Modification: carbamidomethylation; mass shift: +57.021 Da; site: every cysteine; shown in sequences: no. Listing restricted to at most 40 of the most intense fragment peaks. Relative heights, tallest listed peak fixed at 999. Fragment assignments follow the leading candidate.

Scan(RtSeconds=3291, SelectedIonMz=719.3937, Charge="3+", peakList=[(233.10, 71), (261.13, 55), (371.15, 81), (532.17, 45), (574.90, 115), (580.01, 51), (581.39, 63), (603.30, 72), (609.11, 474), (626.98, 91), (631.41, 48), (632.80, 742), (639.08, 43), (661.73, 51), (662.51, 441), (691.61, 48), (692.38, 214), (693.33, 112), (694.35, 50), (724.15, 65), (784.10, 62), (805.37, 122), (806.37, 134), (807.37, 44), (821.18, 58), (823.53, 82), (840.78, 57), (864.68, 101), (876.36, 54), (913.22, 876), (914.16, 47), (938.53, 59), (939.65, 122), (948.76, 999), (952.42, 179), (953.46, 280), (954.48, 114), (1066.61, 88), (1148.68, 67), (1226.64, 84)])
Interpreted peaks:
ion	m/z
y4	581.39
y6 +IE	823.53
y7 +D	938.53
y9 +PL	1148.68
y9^2	574.90
y10^2 +K	639.08
y14^2	821.18
y15^2 +S	864.68
y16^2 +P	913.22
y16^3	609.11
y17^2 +A	948.76
y17^3	632.80
b2 +FI	261.13
y6-H2O	805.37
y6-NH3	806.37
y17-H2O^2	939.65
y17-H2O^3	626.98
a2	233.10
b7-H2O or y5-H2O	692.38
y6-NH3 isotope	807.37
Putative IDs: {"FIAPSGHGLKPLDIEFMKR": "secure, 99%"}
Monoisotopic mass: 2155.1612 Da; Backbone bonds with an ion: 9 of 18; Observed mass: 2155.159 Da; Specificity: one end was not made by the enzyme

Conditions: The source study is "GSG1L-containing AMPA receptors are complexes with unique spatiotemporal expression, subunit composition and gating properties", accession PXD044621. Sampled organism(s): Rattus norvegicus. The study characterises AMPA receptor complexes containing the auxiliary subunit GSG1L in rat brain. GSG1L-containing complexes were affinity purified from solubilized brain membranes of wild-type rats with three anti-GSG1L antibodies, with GSG1L knockout brain as negative control, and co-purified proteins were quantified by LC-MS/MS. Conditions of this sample: material: brain membranes; extract: affinity purified protein complexes, in-gel tryptic digest. Proteins were cut into peptides with trypsin. For these measurements the instrument was LTQ Orbitrap Elite. The fragment scans are low resolution (about ±0.5 m/z).